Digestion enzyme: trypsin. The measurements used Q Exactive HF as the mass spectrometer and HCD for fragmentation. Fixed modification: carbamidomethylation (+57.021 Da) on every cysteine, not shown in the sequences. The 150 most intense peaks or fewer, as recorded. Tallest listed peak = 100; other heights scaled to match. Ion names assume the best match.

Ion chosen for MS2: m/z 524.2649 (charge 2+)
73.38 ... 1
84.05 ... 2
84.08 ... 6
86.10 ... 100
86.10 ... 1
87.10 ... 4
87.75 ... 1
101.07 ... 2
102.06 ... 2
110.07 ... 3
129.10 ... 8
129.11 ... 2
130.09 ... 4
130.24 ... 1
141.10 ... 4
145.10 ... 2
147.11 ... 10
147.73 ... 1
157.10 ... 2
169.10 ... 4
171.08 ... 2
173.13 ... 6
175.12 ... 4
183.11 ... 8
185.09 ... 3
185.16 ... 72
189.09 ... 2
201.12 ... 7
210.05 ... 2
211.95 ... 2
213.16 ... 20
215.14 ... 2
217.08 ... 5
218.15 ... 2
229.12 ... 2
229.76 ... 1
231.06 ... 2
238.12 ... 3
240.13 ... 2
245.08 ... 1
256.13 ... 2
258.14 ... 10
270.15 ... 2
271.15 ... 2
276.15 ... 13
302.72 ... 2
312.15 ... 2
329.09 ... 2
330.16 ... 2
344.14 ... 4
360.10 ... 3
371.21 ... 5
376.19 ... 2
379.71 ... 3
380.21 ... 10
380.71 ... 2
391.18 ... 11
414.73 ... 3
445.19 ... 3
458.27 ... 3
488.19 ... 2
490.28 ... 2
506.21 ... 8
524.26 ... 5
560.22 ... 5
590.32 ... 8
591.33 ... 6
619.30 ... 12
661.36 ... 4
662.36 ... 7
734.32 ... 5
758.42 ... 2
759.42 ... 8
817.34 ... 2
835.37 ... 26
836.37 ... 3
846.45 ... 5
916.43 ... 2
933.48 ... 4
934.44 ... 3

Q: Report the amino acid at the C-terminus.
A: That is lysine (K).

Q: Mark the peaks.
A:
E-H2O immonium 84.05
K-NH3 immonium 84.08
L/I immonium 86.10
L/I immonium isotope 87.10
E immonium 102.06
y1-H2O 129.10
y1-NH3 130.09
y1 147.11
a2 185.16
int. TD-CO 189.09
b2 213.16
int. TD 217.08
int. DI 229.12
int. DD 231.06
int. DE 245.08
y2-H2O 258.14
y2 276.15
int. TDI-H2O 312.15
int. TDI 330.16
int. DID 344.14
int. DDE 360.10
y3 391.18
int. TDID 445.19
y4-H2O 488.19
y4 506.21
parent++ 524.26
y5 619.30
y6 734.32
y7 835.37
y7 isotope 836.37
y8-H2O 916.43
y8 934.44

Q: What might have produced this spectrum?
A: IVTDIDDEK, near certain
Likely also present: LSSPATLNSR, charge 2, m/z 523.29; its peaks: y1 175.12, b2 201.12, y3 376.19, y5 590.32, y6 661.36, y7 758.42